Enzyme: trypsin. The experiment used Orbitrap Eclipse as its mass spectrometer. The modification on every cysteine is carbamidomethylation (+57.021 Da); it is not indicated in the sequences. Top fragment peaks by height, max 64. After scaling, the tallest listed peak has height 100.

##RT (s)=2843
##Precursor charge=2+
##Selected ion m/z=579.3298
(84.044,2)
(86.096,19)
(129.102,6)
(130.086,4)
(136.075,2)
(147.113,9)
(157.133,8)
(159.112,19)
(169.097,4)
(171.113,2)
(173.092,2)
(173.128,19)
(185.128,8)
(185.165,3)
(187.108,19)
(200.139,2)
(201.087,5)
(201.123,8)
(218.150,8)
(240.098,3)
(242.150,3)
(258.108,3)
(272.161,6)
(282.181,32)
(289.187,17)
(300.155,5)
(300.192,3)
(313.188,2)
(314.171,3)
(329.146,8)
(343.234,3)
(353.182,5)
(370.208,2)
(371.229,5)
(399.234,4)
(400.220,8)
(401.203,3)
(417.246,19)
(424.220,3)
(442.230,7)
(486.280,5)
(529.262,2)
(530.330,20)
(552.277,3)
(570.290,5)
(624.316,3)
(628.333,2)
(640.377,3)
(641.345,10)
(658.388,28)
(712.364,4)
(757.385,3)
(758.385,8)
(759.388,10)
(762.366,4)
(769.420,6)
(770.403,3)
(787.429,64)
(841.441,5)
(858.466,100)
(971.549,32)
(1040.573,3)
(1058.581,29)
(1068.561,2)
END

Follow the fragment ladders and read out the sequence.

The precursor m/z of 579.3298 at charge 2+ translates to a neutral mass of 1156.645 Da.

y series, C-terminal residue first, counted from water plus a proton (19.018):
y1 147.113: +128.095 = K
y2 218.150: +71.037 = A
y3 289.187: +71.037 = A
y4 417.246: +128.059 = Q
y5 530.330: +113.084 = L/I
y6 658.388: +128.058 = Q
y7 787.429: +129.041 = E
y8 858.466: +71.037 = A
y9 971.549: +113.083 = L/I
y10 1058.581: +87.032 = S
End of the y ladder to MH+: 99.07 = V

Beginning at a proton (1.007), read the b ions from the N-terminus:
b2 187.108: +186.101 = a gap consistent with S + V
b3 300.192: +113.084 = L/I
b4 371.229: +71.037 = A
b6 628.333: +257.104 = a gap consistent with A + W, or E + Q

Peptide: VSLAEQIQAAK | calculated mass: 1156.645 Da. The masses do not tell L from I, so that choice is not read from the ladders.

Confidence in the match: 0.99
Peak assignments: 147.113 [y1]; 218.150 [y2]; 289.187 [y3]; 417.246 [y4]; 530.330 [y5]; 658.388 [y6]; 787.429 [y7]; 858.466 [y8]; 971.549 [y9]; 486.280 [y9++]; 1058.581 [y10]; 187.108 [b2]; 300.192 [b3]; 371.229 [b4]; 628.333 [b6]; 129.102 [y1-H2O]; 130.086 [y1-NH3]; 200.139 [y2-H2O]; 201.123 [y2-NH3]; 272.161 [y3-NH3]; 399.234 [y4-H2O]; 400.220 [y4-NH3]; 769.420 [y7-H2O]; 770.403 [y7-NH3]; 841.441 [y8-NH3]; 1040.573 [y10-H2O]; 169.097 [b2-H2O]; 282.181 [b3-H2O]; 159.112 [a2]; 343.234 [a4]; 157.133 [internal LA-CO]; 173.092 [internal AE-CO]; 185.128 [internal LA]; 201.087 [internal AE]; 240.098 [internal EQ-H2O]; 242.150 [internal QI]; 258.108 [internal EQ]; 313.188 [internal IQA]; 314.171 [internal LAE]; 329.146 [internal AEQ]; 370.208 [internal QIQ]; 401.203 [internal SLAE]; 442.230 [internal LAEQ]; 84.044 [immonium E-H2O]; 86.096 [immonium L/I]